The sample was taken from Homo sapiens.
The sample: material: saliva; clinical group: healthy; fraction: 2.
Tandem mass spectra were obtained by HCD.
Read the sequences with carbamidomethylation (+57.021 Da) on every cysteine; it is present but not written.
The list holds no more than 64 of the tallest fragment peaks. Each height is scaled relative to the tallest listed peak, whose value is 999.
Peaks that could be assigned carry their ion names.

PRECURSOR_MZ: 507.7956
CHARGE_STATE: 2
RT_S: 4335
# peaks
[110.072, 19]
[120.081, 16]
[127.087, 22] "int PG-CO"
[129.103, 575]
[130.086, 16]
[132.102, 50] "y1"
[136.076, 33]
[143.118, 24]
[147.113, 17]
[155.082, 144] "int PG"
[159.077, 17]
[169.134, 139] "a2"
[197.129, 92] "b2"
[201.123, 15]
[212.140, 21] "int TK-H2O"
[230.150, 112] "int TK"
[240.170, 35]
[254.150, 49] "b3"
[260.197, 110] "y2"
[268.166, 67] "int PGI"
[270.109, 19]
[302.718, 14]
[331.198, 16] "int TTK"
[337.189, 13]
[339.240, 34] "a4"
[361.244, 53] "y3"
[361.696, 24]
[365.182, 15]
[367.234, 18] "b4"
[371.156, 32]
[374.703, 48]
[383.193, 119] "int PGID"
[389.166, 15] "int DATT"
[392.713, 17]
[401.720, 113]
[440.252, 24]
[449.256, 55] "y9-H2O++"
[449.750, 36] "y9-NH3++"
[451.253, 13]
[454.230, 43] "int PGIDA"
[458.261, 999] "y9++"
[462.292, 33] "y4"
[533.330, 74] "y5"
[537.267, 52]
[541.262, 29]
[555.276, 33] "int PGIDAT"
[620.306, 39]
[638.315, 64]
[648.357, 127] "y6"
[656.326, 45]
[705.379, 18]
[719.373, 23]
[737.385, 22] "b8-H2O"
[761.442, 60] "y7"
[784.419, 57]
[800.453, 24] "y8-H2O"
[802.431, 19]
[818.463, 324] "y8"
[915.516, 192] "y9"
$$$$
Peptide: VPGIDATTKL
Probability: 0.99
Modified residues: none
Molecular formula: C45H79N11O15
Protein match: Neuroblast differentiation-associated protein AHNAK (AHNAK, Q09666)
Location: 5347-5356
Residues whose order the peaks leave open: none